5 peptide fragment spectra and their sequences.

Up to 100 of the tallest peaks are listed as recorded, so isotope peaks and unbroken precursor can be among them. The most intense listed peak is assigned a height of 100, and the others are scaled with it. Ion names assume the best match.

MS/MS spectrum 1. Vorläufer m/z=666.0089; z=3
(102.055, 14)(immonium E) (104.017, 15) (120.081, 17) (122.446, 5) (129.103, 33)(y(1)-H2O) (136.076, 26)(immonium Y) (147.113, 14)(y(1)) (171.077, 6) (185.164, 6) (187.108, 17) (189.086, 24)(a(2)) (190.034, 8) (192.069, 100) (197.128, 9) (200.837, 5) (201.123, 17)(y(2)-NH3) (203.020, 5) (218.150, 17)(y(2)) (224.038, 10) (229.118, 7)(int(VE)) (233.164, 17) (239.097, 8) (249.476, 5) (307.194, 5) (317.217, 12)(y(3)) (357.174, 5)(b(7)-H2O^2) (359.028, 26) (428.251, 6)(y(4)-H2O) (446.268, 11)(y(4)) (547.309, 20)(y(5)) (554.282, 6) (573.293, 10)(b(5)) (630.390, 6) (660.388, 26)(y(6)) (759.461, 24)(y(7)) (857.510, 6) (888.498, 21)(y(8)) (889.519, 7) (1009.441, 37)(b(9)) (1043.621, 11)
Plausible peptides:
1. DTDKLTGYDVEVITEVAK (0.99)

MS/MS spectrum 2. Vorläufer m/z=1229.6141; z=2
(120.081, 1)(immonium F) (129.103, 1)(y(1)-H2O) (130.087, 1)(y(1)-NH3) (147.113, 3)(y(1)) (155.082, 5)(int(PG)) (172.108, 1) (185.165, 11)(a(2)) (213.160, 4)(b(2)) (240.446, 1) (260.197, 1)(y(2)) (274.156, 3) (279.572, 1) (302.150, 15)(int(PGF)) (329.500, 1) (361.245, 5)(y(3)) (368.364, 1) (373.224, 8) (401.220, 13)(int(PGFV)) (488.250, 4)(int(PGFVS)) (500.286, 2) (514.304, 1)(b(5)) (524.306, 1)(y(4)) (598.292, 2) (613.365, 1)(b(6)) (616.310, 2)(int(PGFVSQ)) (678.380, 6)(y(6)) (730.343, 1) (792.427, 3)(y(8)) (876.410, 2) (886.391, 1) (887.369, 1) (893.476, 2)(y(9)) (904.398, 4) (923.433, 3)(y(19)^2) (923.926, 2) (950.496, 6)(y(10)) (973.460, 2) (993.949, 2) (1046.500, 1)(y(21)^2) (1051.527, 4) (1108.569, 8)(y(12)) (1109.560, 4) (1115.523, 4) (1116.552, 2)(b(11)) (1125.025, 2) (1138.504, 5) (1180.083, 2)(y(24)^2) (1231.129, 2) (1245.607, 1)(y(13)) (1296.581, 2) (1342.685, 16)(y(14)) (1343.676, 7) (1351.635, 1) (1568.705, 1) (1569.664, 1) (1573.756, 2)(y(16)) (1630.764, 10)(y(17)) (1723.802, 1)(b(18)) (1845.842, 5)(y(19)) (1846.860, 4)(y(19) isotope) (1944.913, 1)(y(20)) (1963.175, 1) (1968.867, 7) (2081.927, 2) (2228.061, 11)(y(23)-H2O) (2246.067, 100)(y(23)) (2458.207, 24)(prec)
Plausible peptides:
1. VIPGFVSQGGC[+71.0371]PHGTGTGGPGYTIK (0.90)

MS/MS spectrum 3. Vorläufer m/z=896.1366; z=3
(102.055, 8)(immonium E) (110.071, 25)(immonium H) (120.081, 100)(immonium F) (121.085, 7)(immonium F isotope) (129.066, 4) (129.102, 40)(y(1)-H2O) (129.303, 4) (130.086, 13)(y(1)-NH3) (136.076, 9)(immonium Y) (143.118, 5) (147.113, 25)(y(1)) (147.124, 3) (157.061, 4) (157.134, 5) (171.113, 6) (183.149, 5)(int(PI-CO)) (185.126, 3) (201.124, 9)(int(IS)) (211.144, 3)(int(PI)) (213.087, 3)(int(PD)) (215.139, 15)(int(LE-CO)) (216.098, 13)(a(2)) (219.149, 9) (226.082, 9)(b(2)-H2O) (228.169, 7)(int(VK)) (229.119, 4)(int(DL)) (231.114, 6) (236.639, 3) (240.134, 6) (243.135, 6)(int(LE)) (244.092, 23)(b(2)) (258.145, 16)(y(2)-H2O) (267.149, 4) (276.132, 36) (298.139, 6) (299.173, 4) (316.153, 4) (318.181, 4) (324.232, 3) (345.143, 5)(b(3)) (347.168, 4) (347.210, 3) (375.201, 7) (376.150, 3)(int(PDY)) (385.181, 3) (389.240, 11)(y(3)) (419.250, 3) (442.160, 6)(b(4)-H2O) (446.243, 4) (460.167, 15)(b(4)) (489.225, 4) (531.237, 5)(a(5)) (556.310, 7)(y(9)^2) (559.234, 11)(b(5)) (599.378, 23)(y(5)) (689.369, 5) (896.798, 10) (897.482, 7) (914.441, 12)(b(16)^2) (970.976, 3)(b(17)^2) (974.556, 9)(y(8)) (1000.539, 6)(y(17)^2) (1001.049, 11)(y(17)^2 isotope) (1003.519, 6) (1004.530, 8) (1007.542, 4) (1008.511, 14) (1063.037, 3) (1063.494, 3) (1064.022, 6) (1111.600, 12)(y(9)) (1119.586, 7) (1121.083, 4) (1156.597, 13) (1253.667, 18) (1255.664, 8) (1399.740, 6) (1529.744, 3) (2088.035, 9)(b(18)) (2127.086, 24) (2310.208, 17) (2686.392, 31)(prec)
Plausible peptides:
1. NETDVKPDYIISSLHDLFPILEK (0.99)

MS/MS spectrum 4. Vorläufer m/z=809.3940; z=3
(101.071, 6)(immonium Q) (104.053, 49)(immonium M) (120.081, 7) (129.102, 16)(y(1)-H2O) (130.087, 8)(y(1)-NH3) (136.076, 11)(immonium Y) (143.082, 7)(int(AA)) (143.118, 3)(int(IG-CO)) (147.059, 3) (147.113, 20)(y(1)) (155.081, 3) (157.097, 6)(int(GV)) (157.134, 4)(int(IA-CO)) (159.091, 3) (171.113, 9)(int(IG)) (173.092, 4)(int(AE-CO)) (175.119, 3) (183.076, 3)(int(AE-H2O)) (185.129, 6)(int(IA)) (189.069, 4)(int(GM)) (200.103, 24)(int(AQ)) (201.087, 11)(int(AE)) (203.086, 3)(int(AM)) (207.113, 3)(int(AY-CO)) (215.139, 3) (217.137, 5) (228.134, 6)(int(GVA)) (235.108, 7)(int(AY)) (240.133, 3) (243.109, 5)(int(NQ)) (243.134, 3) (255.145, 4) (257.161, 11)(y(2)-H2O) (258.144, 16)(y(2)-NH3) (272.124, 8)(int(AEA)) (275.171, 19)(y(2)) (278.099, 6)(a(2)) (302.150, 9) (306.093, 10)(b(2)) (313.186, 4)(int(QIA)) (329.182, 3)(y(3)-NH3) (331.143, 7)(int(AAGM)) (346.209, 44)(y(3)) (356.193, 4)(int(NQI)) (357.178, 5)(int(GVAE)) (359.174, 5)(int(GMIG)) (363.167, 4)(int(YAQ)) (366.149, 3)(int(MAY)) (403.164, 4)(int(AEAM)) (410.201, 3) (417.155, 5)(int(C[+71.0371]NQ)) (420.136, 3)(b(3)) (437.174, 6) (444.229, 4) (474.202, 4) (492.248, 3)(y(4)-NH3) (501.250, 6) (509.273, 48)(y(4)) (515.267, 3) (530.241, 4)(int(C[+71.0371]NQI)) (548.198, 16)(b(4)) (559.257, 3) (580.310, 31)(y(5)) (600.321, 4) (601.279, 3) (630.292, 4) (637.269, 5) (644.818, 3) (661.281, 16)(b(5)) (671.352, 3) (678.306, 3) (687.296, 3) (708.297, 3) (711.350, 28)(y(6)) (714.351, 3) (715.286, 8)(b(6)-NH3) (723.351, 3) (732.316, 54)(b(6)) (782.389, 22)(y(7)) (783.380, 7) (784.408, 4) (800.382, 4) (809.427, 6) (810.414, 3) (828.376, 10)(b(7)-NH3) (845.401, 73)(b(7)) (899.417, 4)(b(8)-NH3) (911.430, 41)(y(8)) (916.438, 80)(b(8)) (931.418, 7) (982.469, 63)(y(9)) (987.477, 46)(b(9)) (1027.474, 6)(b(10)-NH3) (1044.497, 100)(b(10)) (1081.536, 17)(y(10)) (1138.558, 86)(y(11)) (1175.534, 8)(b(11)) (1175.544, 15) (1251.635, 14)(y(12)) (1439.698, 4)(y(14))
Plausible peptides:
1. MC[+71.0371]NQIAIAAGMIGVAEAMAYAQK (0.90)

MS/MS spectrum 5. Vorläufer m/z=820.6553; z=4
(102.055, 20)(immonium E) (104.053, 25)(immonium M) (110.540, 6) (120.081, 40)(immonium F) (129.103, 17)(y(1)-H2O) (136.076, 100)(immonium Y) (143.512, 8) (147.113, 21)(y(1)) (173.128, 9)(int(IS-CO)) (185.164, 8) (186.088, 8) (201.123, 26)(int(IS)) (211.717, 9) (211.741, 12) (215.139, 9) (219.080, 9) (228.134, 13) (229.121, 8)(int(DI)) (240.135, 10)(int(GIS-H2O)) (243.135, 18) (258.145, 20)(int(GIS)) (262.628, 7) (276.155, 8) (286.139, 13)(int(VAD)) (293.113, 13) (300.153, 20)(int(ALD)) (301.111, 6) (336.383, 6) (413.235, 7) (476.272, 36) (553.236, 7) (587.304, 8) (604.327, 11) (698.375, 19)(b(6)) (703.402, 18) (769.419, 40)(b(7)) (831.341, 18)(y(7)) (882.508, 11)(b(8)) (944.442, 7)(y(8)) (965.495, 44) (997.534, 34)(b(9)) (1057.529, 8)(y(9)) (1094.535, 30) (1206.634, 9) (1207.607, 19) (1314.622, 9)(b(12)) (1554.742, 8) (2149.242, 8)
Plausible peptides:
1. RAEDILALDMEGISLVADYFLIC[+71.0371]HGNSDK (0.90)

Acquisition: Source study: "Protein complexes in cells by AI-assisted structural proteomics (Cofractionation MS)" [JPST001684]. Sampled organism(s): Bacillus subtilis subsp. subtilis str. 168. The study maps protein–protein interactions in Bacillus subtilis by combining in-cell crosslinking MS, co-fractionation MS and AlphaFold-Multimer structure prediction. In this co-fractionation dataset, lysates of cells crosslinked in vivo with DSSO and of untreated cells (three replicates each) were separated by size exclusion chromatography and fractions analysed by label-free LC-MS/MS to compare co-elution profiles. Proteins were proteolysed with trypsin. These spectra were measured on Q Exactive.